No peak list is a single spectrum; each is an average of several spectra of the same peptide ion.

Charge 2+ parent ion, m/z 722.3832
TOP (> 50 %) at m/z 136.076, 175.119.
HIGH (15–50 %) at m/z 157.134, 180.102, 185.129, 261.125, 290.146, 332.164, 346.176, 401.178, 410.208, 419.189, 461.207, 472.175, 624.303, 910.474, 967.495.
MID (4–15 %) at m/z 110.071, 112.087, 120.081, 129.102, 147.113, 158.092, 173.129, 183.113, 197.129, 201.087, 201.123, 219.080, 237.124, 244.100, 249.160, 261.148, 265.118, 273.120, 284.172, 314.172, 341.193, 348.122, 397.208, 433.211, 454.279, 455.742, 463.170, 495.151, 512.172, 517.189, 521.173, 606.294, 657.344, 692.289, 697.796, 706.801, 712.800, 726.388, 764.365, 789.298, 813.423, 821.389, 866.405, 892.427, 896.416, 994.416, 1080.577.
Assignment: VTYIGPSGSQIGHK 60%; else VTYLGPSGSQIGHK 40%
Peak assignments under the best match:
  110.07 Imm-H
  129.10 y1-H2O
  136.08 Imm-Y
  147.11 y1
  173.13 a2
  183.11 b2-H2O
  201.12 b2
  273.12 int GSQ
  284.17 y2
  341.19 y3
  346.18 b3-H2O
  454.28 y4
  455.74 y9++
  726.39 y7
  813.42 y8
  910.47 y9
  967.50 y10
  1080.58 y11

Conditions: Sample origin: Escherichia coli. Fragmentation used: HCD.